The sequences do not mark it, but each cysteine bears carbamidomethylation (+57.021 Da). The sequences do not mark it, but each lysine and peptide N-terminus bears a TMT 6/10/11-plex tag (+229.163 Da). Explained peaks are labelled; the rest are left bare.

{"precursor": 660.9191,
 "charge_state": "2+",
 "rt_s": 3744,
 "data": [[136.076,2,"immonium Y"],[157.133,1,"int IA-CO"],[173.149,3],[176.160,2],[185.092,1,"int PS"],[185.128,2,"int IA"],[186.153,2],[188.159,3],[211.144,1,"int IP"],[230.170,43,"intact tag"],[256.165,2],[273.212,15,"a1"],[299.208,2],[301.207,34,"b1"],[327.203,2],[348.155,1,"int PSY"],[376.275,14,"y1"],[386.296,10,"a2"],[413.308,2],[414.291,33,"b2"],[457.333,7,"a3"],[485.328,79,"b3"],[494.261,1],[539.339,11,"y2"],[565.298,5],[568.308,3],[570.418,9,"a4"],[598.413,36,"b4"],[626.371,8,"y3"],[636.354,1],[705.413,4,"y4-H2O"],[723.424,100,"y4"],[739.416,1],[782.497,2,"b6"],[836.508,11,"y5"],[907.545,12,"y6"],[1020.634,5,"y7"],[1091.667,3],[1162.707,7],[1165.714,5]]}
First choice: AIAIPSYK
Posterior probability: 99%
Formula: C57[13C]8H107N11[15N]2O15
Error: +1.3 ppm
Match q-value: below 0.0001
Measured neutral mass: 1319.824 Da
Order not shown by the fragments: none

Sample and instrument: Source organism: Drosophila melanogaster. Experimental condition: material: embryos; time: 18-24 h after egg laying; extract: anti-HA immunoprecipitation; mixed conditions: BRWD3-HA IP and Oregon-R control IP, 3 replicates each. The protease here was trypsin. Fragmentation: HCD; instrument: Orbitrap Fusion.